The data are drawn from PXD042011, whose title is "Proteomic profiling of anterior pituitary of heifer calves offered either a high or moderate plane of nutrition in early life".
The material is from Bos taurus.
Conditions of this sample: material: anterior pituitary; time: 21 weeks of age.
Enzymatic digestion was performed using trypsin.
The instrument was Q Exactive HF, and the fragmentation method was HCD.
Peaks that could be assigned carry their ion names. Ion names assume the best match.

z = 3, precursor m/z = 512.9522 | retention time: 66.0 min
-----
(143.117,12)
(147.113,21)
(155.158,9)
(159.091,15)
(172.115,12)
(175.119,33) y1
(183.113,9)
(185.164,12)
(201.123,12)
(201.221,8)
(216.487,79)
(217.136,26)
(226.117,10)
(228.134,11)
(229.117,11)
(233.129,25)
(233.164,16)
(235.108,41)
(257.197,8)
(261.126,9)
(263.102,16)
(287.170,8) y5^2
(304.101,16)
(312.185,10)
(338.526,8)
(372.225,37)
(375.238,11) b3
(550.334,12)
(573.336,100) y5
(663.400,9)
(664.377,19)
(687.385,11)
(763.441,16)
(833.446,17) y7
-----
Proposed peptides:
1. FKVDLTPYPTISR (0.90)
Theoretical neutral mass: 1535.8348 Da; Error: -0.0 ppm; Matched intensity: 25%; Bond coverage: 4 of 12; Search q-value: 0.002; Observed mass: 1535.835 Da